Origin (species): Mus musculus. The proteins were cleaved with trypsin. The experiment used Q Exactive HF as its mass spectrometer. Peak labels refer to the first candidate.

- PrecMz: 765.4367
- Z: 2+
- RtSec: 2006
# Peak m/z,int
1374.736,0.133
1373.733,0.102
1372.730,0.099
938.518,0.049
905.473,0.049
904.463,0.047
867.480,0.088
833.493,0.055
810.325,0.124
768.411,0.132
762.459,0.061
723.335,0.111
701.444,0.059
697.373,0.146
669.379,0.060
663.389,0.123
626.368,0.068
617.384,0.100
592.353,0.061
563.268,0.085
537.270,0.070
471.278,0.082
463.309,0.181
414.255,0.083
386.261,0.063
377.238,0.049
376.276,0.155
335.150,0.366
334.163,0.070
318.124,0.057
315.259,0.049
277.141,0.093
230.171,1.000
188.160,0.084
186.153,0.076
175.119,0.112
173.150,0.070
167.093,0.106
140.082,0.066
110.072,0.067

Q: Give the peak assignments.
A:
376.276 → y1 +K(tmt)
463.309 → y2 +S
592.353 → y3 +E
663.389 → y4 +A
762.459 → y5 +V
833.493 → y6 +A
414.255 → b2 +(tmt)-PS
471.278 → b3 +G
697.373 → b5 +PE
768.411 → b6 +A
867.480 → b7 +V
938.518 → b8 +A
386.261 → a2
669.379 → a5
230.171 → whole tag

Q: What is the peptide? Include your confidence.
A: (tmt)-PSGPEAVAESK(tmt)
Conf.: 0.99
Also possible: -

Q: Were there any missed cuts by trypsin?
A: Missed cleavages: none.

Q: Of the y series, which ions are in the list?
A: y1, y2, y3, y4, y5 and y6.